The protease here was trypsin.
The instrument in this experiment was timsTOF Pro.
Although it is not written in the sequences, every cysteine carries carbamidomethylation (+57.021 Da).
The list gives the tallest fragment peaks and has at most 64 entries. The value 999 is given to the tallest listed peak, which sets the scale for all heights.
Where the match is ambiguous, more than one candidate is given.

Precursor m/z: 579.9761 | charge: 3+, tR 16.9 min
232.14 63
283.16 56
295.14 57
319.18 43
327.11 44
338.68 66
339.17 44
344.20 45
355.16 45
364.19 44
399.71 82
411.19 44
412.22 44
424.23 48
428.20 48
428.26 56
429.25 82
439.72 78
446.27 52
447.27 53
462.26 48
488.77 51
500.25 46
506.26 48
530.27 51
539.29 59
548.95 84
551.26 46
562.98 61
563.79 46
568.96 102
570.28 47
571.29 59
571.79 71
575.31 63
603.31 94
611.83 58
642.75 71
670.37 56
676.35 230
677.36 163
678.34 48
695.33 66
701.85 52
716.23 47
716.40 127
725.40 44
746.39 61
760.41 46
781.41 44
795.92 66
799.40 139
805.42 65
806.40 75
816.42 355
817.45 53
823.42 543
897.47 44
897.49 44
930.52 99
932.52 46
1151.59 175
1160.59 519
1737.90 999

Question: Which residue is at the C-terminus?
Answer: The residue is lysine (K).

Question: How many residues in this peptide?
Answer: 17 residues long.

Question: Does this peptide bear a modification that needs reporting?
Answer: Modifications to report: none.

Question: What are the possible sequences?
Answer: SNSKVAGTAVFTEKNGK [99%]

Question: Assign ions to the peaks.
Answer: 1737.90 -> prec | 823.42 -> y7 | 816.42 -> b9 | 676.35 -> y6 | 1151.59 -> y11 | 799.40 -> b9-NH3 | 716.40 -> y14-H2O++ | 603.31 -> y12-NH3++ | 399.71 -> b9-H2O++ | 429.25 -> y4-NH3 | 806.40 -> y7-NH3 | 338.68 -> y6++ | 805.42 -> y7-H2O | 575.31 -> y5 | 539.29 -> y10-NH3++ | 611.83 -> y12++ | 428.26 -> y4-H2O | 446.27 -> y4 | 506.26 -> int FTEK | 570.28 -> b6-NH3 | 760.41 -> y15-NH3++ | 412.22 -> y7++ | 897.49 -> b10-H2O | 364.19 -> b8-H2O++ | 725.40 -> y14++

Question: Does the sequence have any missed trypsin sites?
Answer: The chain stayed uncut after K4 and K14, which makes 2.